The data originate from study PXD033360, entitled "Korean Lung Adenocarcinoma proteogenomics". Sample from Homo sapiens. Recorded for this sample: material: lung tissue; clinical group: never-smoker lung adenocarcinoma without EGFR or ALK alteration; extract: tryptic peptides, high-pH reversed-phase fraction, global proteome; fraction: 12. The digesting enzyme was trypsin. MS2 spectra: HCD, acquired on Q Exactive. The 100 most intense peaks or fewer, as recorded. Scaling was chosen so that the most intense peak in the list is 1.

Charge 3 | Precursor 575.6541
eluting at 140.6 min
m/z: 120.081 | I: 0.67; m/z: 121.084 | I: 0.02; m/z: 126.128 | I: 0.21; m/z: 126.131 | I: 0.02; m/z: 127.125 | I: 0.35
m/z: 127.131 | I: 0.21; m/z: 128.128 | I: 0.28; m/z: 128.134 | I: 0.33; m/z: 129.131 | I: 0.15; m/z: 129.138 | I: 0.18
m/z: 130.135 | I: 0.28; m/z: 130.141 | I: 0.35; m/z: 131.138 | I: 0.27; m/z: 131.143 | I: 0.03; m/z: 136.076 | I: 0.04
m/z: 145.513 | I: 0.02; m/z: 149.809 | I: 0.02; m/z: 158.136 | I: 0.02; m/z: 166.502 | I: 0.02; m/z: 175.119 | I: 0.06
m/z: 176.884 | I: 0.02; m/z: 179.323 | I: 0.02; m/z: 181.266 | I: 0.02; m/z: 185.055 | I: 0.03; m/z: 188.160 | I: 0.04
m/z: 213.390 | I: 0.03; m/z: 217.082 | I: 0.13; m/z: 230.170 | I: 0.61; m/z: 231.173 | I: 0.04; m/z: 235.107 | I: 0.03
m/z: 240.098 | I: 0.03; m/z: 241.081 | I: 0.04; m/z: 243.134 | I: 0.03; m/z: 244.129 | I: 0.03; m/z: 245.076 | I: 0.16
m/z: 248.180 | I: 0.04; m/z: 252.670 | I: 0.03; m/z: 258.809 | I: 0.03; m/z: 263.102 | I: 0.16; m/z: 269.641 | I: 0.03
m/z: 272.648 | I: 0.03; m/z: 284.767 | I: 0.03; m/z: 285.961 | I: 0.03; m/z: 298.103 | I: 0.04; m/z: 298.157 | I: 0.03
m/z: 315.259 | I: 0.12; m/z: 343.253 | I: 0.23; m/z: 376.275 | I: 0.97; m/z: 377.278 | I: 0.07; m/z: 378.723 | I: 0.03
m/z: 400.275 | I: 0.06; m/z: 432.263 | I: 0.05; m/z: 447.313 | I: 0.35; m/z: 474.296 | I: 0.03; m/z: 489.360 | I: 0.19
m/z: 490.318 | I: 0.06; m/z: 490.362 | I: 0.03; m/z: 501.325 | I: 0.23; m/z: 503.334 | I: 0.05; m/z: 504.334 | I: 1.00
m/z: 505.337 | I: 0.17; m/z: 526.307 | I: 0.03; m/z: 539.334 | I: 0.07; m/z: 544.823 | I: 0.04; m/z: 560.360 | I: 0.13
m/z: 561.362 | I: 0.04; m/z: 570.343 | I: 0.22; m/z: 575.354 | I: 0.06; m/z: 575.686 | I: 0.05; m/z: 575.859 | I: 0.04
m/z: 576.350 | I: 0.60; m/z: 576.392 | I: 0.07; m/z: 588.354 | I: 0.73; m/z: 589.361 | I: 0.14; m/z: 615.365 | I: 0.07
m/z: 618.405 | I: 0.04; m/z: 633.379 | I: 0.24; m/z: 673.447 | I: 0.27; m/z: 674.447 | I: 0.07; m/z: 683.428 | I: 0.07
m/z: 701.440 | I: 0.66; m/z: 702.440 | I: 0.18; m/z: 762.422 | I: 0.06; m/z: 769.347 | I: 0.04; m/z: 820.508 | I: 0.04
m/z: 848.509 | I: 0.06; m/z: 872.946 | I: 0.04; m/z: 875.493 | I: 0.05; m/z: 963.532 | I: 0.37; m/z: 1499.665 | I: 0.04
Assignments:
504.33: y3+
376.28: y1+
588.35: b4+
120.08: imm. F
701.44: b5+
230.17: tag ion
963.53: b7+
127.13: reporter
447.31: y2+
130.14: reporter
128.13: reporter
130.14: reporter
128.13: reporter
673.45: a5+
131.14: reporter
633.38: y4+
343.25: b1+
501.33: b3+
570.34: b4-H2O+
127.13: reporter
126.13: reporter
129.14: reporter
702.44: b5+ isotope
505.34: y3+ isotope
245.08: int(DE)
263.10: int(FD)
129.13: reporter
589.36: b4+ isotope
560.36: a4+
217.08: int(DE-CO)
315.26: a1+
377.28: y1+ isotope
674.45: a5+ isotope
683.43: b5-H2O+
615.37: y4-H2O+
400.28: b2+
848.51: b6+
762.42: y5+
231.17: tag ion isotope
820.51: a6+
561.36: a4+ isotope
235.11: int(FD-CO)
252.67: y3++
131.14: reporter
121.08: imm. F isotope
126.13: reporter
ID: [+229.1629]-IGTSLFDEEGAK[+229.1629]
Confidence: very high
Modified residues: a TMT 6/10/11-plex tag on the N-terminus and a TMT 6/10/11-plex tag on K12; Molecular formula: C71[13C]8H127N15[15N]2O25; Precursor mass error: +0.4 ppm; Matched intensity: 82%; Backbone bonds with an ion: 11 of 11; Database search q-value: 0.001; Source protein: Phosphoglycerate kinase 1 (PGK1, P00558); Residues: 253-264; Cleavage: one end was not made by the enzyme; Stretches of unproven order: none